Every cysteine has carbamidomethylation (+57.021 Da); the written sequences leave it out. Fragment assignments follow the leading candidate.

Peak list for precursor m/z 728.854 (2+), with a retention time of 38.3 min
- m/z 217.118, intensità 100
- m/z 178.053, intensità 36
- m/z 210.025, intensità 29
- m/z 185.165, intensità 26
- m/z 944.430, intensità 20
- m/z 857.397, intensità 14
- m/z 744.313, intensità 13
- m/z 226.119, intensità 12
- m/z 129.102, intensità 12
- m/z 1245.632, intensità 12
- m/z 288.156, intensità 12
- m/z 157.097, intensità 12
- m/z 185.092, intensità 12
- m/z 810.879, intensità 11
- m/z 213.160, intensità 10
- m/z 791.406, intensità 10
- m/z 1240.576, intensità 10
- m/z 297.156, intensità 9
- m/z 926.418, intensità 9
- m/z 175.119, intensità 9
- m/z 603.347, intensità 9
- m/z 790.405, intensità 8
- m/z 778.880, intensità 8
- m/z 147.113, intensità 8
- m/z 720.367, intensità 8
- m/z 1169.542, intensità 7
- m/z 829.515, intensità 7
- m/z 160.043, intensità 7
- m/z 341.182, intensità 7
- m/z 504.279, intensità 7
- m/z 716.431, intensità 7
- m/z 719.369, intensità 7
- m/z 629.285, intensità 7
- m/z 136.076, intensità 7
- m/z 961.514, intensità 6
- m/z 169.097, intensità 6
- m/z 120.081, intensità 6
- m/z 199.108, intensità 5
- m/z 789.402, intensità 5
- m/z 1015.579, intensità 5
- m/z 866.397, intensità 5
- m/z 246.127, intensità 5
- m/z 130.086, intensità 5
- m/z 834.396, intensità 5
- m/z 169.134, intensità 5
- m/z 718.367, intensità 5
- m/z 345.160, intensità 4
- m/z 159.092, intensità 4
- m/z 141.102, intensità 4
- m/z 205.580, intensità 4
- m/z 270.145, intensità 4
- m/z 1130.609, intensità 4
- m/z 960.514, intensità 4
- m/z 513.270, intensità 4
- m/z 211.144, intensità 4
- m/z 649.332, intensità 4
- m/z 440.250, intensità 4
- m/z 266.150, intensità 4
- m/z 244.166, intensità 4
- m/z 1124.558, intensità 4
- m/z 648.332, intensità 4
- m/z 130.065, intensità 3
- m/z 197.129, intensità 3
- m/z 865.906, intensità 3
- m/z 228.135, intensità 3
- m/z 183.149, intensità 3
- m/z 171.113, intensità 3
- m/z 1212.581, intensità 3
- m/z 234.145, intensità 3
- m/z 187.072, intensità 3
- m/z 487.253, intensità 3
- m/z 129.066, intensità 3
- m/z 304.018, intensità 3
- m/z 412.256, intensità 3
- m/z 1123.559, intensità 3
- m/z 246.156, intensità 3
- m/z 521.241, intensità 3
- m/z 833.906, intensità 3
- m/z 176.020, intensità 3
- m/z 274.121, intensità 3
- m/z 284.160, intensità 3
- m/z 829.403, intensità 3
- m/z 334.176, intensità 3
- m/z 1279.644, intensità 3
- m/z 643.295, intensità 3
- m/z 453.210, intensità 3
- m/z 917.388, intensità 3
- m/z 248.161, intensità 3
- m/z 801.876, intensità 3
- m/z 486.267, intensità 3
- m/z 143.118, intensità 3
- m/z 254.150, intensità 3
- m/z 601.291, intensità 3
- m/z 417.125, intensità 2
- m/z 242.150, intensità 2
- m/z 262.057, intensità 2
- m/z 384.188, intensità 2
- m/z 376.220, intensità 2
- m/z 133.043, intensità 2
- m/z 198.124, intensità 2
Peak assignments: 217.118 is y2+ +PT, 288.156 is y3+ +A, 513.270 is y5+ +PQ, 274.121 is b2+ +CL, 345.160 is b3+ +A, 629.285 is b5+ +FH, 744.313 is b6+ +D, 857.397 is b7+ +I, 944.430 is b8+ +S, 521.241 is b9++ +P, 1169.542 is b10+ +Q, 1240.576 is b11+ +A, 199.108 is y2-H2O+, 270.145 is y3-H2O+, 1279.644 is y12-NH3+, 926.418 is b8-H2O+, 133.043 is a1+, 246.127 is a2+, 601.291 is a5+, 829.403 is a7+, 1212.581 is a11+, 297.156 is internal PQA, 384.188 is internal SPQA, 453.210 is internal HDIS, 120.081 is immonium F
Match: CLAFHDISPQAPT 99%
PTMs: only the fixed ones; Elemental formula: C64H97N17O20S; Explained intensity: 36%; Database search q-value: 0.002; Protein match: Adenosine 5'-monophosphoramidase HINT1 (HINT1, P49773); Location: 38-50; Residues whose order the peaks leave open: C1-L2, F4-H5, P12-T13

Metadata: Sample source (organism): Homo sapiens. Conditions of this sample: material: oocyte (single cell); time: germinal vesicle stage; treatment: none (immature). Digestion was done with trypsin. Spectra were acquired by HCD fragmentation; the instrument was Q Exactive HF.